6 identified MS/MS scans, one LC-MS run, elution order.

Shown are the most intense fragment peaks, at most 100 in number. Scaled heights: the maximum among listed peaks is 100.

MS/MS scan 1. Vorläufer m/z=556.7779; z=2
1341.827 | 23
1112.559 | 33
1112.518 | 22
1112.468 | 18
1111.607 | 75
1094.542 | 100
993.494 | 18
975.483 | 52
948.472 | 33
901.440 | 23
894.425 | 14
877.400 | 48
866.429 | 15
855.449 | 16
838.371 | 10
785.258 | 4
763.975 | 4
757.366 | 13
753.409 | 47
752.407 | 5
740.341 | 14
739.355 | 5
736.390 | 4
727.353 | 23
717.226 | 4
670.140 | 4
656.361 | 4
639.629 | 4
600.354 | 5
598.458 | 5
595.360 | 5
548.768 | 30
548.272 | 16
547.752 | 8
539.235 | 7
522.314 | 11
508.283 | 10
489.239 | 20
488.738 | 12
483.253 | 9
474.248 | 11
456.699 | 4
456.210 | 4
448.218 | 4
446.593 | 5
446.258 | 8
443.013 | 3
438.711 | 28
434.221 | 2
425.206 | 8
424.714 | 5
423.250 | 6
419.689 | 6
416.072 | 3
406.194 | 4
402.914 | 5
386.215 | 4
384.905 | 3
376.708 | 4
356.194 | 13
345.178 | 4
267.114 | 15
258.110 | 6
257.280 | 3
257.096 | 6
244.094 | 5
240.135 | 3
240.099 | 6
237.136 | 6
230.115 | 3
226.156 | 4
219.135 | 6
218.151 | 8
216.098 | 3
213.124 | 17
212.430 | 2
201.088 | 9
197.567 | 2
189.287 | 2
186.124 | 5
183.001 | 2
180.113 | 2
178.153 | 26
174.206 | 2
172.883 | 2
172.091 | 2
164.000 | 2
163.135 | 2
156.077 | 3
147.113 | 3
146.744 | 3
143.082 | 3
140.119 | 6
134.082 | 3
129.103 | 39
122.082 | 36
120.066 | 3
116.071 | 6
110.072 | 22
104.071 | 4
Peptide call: QEKSFHHVT
Probability correct: 98%
PTMs: none; Formula: C49H73N15O15
Peak identities: 110.072 imm H, 120.066 y1+, 219.135 y2+, 230.115 a2+, 240.099 b2-H2O+, 258.110 b2+, 345.178 int EKS, 356.194 y3+, 438.711 b7-H2O++, 456.210 b4-NH3+, 488.738 b8-NH3++, 548.272 p-NH3++, 727.353 y6+, 739.355 b6-H2O+, 740.341 b6-NH3+, 757.366 b6+, 855.449 y7+, 866.429 a7+, 877.400 b7-NH3+, 894.425 b7+, 975.483 b8-H2O+, 993.494 b8+, 1112.559 p+

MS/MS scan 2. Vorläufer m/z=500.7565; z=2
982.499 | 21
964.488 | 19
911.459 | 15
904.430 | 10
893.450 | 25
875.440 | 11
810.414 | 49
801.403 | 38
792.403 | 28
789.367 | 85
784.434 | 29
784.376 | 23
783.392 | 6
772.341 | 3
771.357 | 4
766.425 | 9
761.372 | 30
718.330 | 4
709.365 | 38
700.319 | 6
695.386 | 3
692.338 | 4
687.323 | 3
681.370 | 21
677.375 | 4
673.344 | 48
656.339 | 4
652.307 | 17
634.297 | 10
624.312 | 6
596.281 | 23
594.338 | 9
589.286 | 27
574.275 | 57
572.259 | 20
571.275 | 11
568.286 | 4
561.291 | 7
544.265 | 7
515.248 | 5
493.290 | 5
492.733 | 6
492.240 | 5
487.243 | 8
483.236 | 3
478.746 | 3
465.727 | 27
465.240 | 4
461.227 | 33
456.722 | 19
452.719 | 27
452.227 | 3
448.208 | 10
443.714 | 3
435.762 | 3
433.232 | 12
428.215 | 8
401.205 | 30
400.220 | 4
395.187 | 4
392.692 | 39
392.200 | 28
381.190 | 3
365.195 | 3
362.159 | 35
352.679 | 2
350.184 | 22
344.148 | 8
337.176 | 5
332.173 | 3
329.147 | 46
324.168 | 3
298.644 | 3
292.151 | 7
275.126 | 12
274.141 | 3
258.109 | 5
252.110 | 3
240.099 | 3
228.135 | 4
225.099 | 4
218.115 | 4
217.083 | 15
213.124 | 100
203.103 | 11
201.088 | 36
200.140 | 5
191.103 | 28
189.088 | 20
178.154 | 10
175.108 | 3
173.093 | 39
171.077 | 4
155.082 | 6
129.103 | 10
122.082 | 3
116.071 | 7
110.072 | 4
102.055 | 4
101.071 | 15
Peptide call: SEKNHLTTA
Probability correct: 99%
PTMs: none; Formula: C41H69N13O16
Peak identities: 102.055 imm E, 110.072 imm H, 173.093 y2-H2O+, 189.088 a2+, 191.103 y2+, 217.083 b2+, 274.141 y3-H2O+, 292.151 y3+, 298.644 b5++, 365.195 int NHL, 492.240 p-NH3++, 493.290 int KNHL, 568.286 a5+, 596.281 b5+, 656.339 y6+, 681.370 a6+, 692.338 b6-NH3+, 709.365 b6+, 766.425 y7-H2O+, 784.434 y7+, 792.403 b7-H2O+, 810.414 b7+, 893.450 b8-H2O+, 911.459 b8+
Likely also present: AEQVSHHPP (2+, m/z 501.24): 116.071 y1+, 201.088 b2+, 213.124 y2+, 329.147 b3+, 350.184 y3+, 428.215 b4+, 487.243 y4+, 515.248 b5+, 574.275 y5+, 652.307 b6+, 673.344 y6+, 789.367 b7+, 801.403 y7+

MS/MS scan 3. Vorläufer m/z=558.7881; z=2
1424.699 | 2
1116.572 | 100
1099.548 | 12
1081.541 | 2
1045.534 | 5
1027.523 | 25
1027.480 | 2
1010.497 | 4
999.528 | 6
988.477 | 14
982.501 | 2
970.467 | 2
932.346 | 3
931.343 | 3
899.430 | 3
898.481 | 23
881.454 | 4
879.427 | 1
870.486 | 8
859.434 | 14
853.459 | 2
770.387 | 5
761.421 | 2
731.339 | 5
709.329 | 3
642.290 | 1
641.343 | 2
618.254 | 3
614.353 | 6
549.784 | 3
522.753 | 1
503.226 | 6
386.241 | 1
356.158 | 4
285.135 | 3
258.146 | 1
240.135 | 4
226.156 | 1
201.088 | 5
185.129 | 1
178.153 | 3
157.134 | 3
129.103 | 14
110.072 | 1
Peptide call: KEKLDFHEA
Probability correct: 99%
PTMs: none; Formula: C50H77N13O16
Peak identities: 110.072 imm H, 201.088 y2-H2O+, 240.135 b2-H2O+, 258.146 b2+, 285.135 int FH, 356.158 y3+, 386.241 b3+, 503.226 y4+, 549.784 p-H2O++, 614.353 b5+, 618.254 y5+, 731.339 y6+, 761.421 b6+, 859.434 y7+, 870.486 a7+, 881.454 b7-NH3+, 898.481 b7+, 970.467 y8-H2O+, 988.477 y8+, 999.528 a8+, 1010.497 b8-NH3+, 1027.523 b8+, 1116.572 p+

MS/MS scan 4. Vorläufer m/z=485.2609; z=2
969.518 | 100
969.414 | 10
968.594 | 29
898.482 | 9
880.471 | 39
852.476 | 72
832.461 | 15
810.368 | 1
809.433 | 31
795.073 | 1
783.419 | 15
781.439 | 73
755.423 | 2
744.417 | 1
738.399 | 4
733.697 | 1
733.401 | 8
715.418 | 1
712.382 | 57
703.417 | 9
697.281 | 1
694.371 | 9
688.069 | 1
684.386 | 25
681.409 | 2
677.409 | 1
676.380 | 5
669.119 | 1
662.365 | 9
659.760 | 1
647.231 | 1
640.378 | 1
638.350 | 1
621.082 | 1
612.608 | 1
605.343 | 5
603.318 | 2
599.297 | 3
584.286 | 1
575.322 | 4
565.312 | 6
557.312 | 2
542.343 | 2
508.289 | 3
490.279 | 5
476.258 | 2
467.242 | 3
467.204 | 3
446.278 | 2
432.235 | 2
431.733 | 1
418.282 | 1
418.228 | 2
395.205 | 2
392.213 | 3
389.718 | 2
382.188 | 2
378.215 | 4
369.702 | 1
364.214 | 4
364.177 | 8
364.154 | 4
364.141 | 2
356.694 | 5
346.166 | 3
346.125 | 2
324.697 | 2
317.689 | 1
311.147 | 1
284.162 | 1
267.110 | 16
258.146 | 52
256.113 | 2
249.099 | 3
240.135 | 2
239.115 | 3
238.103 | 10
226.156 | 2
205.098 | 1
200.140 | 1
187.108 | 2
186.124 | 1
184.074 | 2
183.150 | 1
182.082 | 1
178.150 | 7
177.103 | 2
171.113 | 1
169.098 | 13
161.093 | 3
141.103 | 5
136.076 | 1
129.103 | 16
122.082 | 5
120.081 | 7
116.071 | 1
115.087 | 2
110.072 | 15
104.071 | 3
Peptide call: HEKIGFPAA
Probability correct: 99%
PTMs: none; Formula: C45H68N12O12
Peak identities: 110.072 imm H, 120.081 imm F, 161.093 y2+, 239.115 a2+, 240.135 y3-H2O+, 249.099 b2-H2O+, 258.146 y3+, 267.110 b2+, 356.694 b6++, 395.205 b3+, 431.733 b8-H2O++, 446.278 int KIGF, 476.258 p-H2O++, 490.279 b4-H2O+, 508.289 b4+, 565.312 b5+, 575.322 y6+, 684.386 a6+, 694.371 b6-H2O+, 703.417 y7+, 712.382 b6+, 781.439 a7+, 809.433 b7+, 832.461 y8+, 852.476 a8+, 880.471 b8+, 969.518 p+

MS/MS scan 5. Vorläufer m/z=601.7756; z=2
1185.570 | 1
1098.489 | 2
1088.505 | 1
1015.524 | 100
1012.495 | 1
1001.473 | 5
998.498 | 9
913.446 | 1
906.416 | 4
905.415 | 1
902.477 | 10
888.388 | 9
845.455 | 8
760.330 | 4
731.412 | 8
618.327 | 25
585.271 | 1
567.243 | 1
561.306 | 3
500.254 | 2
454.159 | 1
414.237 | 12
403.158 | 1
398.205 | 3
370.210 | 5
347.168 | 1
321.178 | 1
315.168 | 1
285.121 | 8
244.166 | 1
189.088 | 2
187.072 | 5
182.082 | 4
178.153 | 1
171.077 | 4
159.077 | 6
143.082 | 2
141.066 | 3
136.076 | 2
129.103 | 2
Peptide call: NSLQDRYGSY
Probability correct: 90%
PTMs: none; Formula: C51H75N15O19
Peak identities: 136.076 imm Y, 182.082 y1+, 315.168 b3+, 760.330 y6+, 888.388 y7+, 1001.473 y8+, 1088.505 y9+

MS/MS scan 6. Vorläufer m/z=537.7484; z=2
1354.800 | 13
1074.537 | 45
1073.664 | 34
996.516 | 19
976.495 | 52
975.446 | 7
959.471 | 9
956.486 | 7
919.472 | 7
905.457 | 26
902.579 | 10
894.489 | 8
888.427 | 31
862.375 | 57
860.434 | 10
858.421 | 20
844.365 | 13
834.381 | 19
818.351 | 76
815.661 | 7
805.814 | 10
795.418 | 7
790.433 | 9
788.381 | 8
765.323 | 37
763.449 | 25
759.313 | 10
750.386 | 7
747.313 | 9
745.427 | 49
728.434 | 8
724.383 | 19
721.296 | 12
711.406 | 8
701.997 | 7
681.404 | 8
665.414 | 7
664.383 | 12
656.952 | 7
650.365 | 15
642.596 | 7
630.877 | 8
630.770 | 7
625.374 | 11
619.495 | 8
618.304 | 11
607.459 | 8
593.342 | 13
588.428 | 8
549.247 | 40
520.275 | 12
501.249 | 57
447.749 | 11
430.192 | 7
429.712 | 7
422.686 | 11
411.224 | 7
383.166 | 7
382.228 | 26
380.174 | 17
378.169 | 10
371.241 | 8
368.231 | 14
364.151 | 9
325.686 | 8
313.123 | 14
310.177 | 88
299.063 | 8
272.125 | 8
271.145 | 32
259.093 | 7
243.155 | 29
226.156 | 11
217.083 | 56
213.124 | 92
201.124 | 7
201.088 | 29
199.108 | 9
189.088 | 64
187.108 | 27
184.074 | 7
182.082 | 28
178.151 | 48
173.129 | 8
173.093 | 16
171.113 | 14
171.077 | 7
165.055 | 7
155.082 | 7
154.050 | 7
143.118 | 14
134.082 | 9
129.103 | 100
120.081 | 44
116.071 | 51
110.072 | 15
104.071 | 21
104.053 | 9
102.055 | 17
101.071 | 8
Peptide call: SEFYHTPPP
Probability correct: 99%
PTMs: none; Formula: C51H67N11O15
Peak identities: 102.055 imm E, 110.072 imm H, 116.071 y1+, 120.081 imm F, 189.088 a2+, 213.124 y2+, 217.083 b2+, 310.177 y3+, 364.151 b3+, 383.166 b6++, 411.224 y4+, 422.686 b7-H2O++, 429.712 y7++, 549.247 int FYHT, 747.313 b6-H2O+, 765.323 b6+, 834.381 a7+, 844.365 b7-H2O+, 858.421 y7+, 862.375 b7+
Likely also present: VADKVHLMY (2+, m/z 538.28): 171.113 b2+, 182.082 y1+, 313.123 y2+, 650.365 b6+, 763.449 b7+, 790.433 y6+, 894.489 b8+, 905.457 y7+, 976.495 y8+

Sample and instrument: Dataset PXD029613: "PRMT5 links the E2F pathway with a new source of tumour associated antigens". Sample organism: Homo sapiens. Measurement was carried out with no protease digestion. Note that the instrument was Orbitrap Fusion Lumos.